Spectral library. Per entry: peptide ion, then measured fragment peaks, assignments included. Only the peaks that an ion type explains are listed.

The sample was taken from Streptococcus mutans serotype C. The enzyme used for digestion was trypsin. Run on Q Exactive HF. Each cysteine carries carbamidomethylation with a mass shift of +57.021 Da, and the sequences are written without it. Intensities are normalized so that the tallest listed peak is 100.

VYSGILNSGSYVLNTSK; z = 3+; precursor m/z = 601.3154
m=129.102 i=37 = y1-18
m=130.086 i=6 = y1-17
m=136.076 i=100 = Y immonium
m=143.118 i=21 = int(GI-28)
m=147.113 i=8 = y1
m=171.113 i=12 = int(GI)
m=223.107 i=10 = int(YS-28)
m=228.134 i=13 = int(LN)
m=234.145 i=8 = y2
m=235.144 i=49 = a2
m=251.102 i=7 = int(YS)
m=258.145 i=21 = int(SGI)
m=263.139 i=15 = b2
m=284.197 i=6 = int(GIL)
m=335.192 i=11 = y3
m=421.210 i=4 = int(YSGI)
m=432.209 i=7 = y4-17
m=449.234 i=27 = y4
m=520.276 i=9 = b5
m=562.319 i=53 = y5
m=661.389 i=33 = y6
m=824.454 i=17 = y7
m=911.476 i=10 = y8
m=968.505 i=13 = y9
m=1037.516 i=7 = y10-18
m=1038.503 i=8 = y10-17
m=1055.532 i=10 = y10
m=1151.558 i=4 = y11-18
How sure: very high